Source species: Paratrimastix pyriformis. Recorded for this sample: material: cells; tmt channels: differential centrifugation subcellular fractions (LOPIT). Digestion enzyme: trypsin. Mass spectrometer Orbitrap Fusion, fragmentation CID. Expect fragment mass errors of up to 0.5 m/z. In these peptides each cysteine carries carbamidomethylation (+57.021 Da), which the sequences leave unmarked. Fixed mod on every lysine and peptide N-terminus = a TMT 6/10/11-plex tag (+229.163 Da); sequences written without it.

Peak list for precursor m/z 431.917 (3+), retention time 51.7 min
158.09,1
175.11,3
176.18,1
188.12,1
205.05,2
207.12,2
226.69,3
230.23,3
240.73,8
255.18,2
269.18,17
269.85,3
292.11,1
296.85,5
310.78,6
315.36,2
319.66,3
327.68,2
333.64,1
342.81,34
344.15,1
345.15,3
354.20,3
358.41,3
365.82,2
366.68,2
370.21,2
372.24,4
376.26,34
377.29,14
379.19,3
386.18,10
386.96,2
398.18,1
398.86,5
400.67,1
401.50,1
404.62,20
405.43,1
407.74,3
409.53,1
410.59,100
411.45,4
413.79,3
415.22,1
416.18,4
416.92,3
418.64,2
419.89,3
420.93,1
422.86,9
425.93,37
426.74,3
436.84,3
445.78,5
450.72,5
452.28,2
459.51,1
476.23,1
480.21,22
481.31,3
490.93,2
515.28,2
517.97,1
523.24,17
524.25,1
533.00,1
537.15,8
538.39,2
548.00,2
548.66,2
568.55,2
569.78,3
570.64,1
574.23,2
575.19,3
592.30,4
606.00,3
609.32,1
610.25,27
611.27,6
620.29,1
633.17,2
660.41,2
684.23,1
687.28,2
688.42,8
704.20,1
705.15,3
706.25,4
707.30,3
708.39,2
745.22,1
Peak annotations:
376.26  y1
523.24  y2
610.25  y3
480.21  b2
537.15  b3
269.18  b3^2
342.81  b4^2
386.18  b5^2
592.30  y3-H2O
425.93  precursor-H2O^3
481.31  b2 iso1
524.25  y2 iso1
611.27  y3 iso1
Peptide candidates:
  IHGM[Oxidation]SFK, 0.99
Mods: oxidation on M4; Elemental formula: C53[13C]8H98N12[15N]2O14S; Monoisotopic mass: 1292.7317 Da; Share of listed intensity explained: 40%; Cleavages seen: 5 of 6; Organism: Paratrimastix pyriformis; Order not shown by the fragments: I1-H2